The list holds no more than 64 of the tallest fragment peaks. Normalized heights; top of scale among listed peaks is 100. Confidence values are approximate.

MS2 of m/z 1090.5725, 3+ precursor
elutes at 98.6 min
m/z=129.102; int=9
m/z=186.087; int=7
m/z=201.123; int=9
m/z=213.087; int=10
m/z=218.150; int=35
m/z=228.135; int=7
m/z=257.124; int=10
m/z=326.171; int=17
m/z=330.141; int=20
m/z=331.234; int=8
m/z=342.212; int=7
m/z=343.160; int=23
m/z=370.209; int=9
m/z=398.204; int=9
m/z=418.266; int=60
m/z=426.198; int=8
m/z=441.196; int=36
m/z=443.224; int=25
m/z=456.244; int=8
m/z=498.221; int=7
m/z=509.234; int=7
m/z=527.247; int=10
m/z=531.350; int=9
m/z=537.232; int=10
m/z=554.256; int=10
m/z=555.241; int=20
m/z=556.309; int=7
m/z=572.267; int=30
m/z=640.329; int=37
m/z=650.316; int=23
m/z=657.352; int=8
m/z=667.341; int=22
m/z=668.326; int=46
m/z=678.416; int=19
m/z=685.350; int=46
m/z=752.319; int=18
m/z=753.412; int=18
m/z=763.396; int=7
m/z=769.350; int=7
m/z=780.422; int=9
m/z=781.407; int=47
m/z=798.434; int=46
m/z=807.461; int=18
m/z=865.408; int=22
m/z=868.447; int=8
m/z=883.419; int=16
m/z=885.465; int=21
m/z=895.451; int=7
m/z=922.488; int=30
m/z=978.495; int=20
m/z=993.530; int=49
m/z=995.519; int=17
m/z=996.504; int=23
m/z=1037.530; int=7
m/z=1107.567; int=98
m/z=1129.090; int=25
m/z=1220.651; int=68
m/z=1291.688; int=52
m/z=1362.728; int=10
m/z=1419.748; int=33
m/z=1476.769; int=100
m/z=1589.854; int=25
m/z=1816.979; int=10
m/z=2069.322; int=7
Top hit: GSNALELLSQPDIDGGLIGGAALNADEFLSIAK
Conf.: 99%
Mods: none; Theoretical neutral mass: 3268.6827 Da; Precursor error: +4.0 ppm; Intensity explained: 83%; Protein's organism: Candidatus Thiodictyon; Residues the ladder does not order: G1-A4, P11-D14, G15-L17, A32-K33
Peak assignments: y2 218.15; y3 331.23; y4 418.27; y5 531.35; y6 678.42; y7 807.46; y8 922.49; y9 993.53; y10 1107.57; y11 1220.65; y12 1291.69; y13 1362.73; y14 1419.75; y15 1476.77; y16 1589.85; y19 1816.98; y23^2 1129.09; b4 330.14; b5 443.22; b6 572.27; b7 685.35; b8 798.43; b9 885.47; y1-18 129.10; y2-17 201.12; b5-17 426.20; b6-18 554.26; b6-17 555.24; b7-18 667.34; b7-17 668.33; b8-18 780.42; b8-17 781.41; b9-17 868.45; b10-18 995.52; b10-17 996.50; a7 657.35; internal NA 186.09; internal PD 213.09; internal LN 228.14; internal GGAA 257.12; internal PDI 326.17; internal IDGG 343.16; internal AALN 370.21; internal PDID 441.20; internal PDIDG 498.22

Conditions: Sample organism: Candidatus Thiodictyon syntrophicum str. Cad16. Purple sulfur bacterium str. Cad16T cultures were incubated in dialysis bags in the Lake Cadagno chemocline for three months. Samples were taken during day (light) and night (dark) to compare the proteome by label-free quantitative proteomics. The digesting enzyme was trypsin. Data were collected with HCD fragmentation on Q Exactive.